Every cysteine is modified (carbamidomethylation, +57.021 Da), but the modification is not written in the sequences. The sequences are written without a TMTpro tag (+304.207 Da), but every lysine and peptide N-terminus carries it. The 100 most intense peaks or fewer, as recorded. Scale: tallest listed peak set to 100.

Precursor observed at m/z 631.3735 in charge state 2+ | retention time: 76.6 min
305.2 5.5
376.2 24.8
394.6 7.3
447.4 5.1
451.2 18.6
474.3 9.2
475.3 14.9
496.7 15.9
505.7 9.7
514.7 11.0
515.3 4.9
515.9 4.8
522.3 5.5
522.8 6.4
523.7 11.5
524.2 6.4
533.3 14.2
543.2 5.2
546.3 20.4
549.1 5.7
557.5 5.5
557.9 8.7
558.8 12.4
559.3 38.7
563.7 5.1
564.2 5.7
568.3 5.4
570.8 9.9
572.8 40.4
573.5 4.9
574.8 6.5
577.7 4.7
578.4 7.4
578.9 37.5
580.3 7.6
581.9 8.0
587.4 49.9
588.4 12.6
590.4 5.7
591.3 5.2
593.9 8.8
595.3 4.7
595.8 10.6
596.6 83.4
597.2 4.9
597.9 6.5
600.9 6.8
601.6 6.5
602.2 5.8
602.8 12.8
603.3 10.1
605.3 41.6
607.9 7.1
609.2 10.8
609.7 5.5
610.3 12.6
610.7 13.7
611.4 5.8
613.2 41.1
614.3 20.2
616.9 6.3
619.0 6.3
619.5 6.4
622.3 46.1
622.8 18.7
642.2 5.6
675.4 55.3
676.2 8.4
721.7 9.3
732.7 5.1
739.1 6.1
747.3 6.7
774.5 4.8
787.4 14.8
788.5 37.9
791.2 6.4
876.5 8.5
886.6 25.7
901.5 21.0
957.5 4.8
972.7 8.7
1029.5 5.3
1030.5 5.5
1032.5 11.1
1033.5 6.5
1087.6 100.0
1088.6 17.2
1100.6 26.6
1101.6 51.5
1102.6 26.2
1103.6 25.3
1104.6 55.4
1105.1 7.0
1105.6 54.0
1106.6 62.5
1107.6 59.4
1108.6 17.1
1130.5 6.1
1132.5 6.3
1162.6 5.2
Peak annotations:
* 474.3 = y(4)
* 587.4 = y(5)
* 787.4 = y(7)
* 886.6 = y(8)
* 376.2 = b(1)
* 475.3 = b(2)
* 546.3 = b(3)
* 675.4 = b(4)
* 788.5 = b(5)
* 901.5 = b(6)
* 972.7 = b(7)
* 1087.6 = b(8)
* 447.4 = a(2)
* 622.3 = prec-H2O^2
* 588.4 = y(5) 13C
* 676.2 = b(4) 13C
* 1088.6 = b(8) 13C
Peptide call: AVAELLADR
Confidence: 99%
Other candidates: nothing close
Modifications: only the fixed ones
Chemical formula: C49[13C]7H97N13[15N]2O17
Calculated monoisotopic mass: 1260.7362 Da
Precursor mass error: -3.0 ppm
Intensity explained: 28%
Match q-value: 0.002
Order taken from the database: none

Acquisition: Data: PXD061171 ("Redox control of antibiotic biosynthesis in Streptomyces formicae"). Taxonomy: Streptomyces formicae. Cleavage enzyme: trypsin. Instrument = Orbitrap Eclipse; fragmentation = CID. Low-resolution MS/MS; allow 0.5 m/z on fragment masses.